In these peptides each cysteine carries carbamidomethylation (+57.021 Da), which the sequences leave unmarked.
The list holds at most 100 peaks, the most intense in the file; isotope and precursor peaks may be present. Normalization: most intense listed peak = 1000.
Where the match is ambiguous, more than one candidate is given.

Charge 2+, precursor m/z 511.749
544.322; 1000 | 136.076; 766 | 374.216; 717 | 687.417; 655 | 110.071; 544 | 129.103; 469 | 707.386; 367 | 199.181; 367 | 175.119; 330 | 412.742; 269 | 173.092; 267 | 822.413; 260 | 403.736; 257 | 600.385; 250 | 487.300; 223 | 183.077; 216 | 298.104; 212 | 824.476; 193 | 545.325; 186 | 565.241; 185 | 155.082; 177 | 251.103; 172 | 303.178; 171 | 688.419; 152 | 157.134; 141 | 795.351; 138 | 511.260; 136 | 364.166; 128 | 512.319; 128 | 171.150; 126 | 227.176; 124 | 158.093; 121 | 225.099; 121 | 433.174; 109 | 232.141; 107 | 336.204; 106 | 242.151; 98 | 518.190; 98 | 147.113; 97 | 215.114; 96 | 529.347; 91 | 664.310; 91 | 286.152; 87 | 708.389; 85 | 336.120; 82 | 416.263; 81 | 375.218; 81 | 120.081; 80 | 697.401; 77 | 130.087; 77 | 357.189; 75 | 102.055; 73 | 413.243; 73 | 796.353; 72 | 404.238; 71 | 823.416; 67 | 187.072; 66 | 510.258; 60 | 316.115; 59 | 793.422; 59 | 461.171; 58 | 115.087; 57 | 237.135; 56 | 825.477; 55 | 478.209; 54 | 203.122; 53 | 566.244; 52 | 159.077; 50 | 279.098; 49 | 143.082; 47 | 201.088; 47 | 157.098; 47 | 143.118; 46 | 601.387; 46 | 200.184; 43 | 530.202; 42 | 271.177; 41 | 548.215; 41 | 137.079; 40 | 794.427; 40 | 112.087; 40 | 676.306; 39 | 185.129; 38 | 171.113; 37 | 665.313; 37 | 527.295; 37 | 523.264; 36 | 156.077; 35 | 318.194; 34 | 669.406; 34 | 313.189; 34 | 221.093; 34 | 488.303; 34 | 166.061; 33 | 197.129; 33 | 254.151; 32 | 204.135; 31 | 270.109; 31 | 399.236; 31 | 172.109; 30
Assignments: 175.119 y1 +R, 232.141 y2 +G, 303.178 y3 +A, 374.216 y4 +A, 487.300 y5 +I, 544.322 y6 +G, 707.386 y7 +Y, 822.413 y8 +D, 201.088 b2 +EA, 316.115 b3 +D, 158.093 y1-NH3, 215.114 y2-NH3, 286.152 y3-NH3, 357.189 y4-NH3, 527.295 y6-NH3, 183.077 b2-H2O, 298.104 b3-H2O, 461.171 b4-H2O, 518.190 b5-H2O, 102.055 a1, 173.092 a2, 115.087 internal AA-CO, 143.082 internal AA, 143.118 internal GI-CO, 157.134 internal IA-CO, 159.077 internal AD-CO, 171.113 internal GI, 185.129 internal IA, 187.072 internal AD, 221.093 internal YG, 242.151 internal GIA, 251.103 internal DY-CO, 279.098 internal DY, 313.189 internal GIAA, 336.120 internal DYG, 112.087 imm R-NH3, 136.076 imm Y, 137.079 imm Y iso1, 375.218 y4 iso1, 488.303 y5 iso1, 545.325 y6 iso1, 708.389 y7 iso1, 823.416 y8 iso1
Match: EADYGIAAGR (99%)
Mods: none
Chemical formula: C43H67N13O16
Intensity explained: 51%
Bond coverage: 8 of 9
Protein: 4-hydroxy-3-methylbut-2-en-1-yl diphosphate synthase (flavodoxin) (ispG, Q8RG40)
Residues: 308-317
Further peaks fit a co-eluting peptide: IIMVSNCGK (2+, m/z 511.26): 147.113 y1, 204.135 y2, 227.176 b2, 364.166 y3, 478.209 y4, 565.241 y5, 664.310 y6, 795.351 y7

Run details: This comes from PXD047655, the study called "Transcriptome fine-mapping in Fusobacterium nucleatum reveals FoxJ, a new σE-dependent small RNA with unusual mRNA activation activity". Sample organism: Fusobacterium nucleatum subsp. nucleatum ATCC 23726. The study maps transcript 5' and 3' ends in Fusobacterium nucleatum and characterises FoxJ, a sigma E-dependent small RNA. Proteomics compared cells overexpressing FoxJ from a plasmid with empty-plasmid controls, by analysis of an excised SDS gel band and by label-free total proteome analysis. Conditions of this sample: strain: ATCC 23726; material: cells; genome: NZ_CP028109.1. Enzyme: trypsin. Instrument and fragmentation method: Orbitrap Fusion, HCD.